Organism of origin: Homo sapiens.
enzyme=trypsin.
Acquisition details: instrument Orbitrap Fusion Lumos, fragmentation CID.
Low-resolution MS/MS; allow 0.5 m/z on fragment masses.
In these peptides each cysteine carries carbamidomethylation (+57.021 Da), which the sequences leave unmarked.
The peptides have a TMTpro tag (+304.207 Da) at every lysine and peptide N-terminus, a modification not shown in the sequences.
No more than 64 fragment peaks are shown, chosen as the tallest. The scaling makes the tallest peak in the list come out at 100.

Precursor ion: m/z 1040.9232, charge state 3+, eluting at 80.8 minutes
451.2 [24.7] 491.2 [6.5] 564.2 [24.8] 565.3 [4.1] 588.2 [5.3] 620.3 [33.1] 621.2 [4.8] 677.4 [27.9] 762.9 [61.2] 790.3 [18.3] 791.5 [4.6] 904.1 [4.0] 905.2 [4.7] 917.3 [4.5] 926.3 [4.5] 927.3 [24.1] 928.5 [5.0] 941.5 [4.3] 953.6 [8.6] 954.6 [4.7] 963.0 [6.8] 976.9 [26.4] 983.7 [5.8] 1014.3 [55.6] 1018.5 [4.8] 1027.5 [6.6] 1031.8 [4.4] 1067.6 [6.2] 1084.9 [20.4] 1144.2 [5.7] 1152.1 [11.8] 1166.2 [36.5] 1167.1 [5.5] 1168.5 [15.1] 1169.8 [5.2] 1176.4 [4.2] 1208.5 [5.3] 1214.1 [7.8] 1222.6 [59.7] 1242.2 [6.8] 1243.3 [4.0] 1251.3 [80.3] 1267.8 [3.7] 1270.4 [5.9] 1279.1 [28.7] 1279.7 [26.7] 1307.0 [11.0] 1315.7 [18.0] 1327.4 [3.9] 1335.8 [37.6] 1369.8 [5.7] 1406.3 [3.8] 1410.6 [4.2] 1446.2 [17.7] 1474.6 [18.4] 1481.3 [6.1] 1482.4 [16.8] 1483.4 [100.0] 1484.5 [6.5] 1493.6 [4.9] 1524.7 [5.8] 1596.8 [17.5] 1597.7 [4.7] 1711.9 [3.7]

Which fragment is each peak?
y1 (451.2) | b1 (491.2) | y2 (564.2) | y2+i (565.3) | b2 (620.3) | b2+i (621.2) | y3 (677.4) | b7(2+) (762.9) | y4 (790.3) | b11(2+) (927.3) | y5 (953.6) | y5+i (954.6) | b12(2+) (976.9) | b13-18(2+) (1018.5) | b13(2+) (1027.5) | y6 (1067.6) | b14(2+) (1084.9) | b15(2+) (1166.2) | y7 (1168.5) | b16(2+) (1222.6) | y17-18(2+) (1242.2) | y17(2+) (1251.3) | y8 (1267.8) | b17(2+) (1279.1) | y18-18(2+) or y18-17(2+) (1307.0) | y18(2+) (1315.7) | b18(2+) (1335.8) | b7 (1524.7) | y12 (1596.8) | y12+i (1597.7) | y13 (1711.9)

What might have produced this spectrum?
{"WEPPKYDGGSQVTNYILLK": 0.99}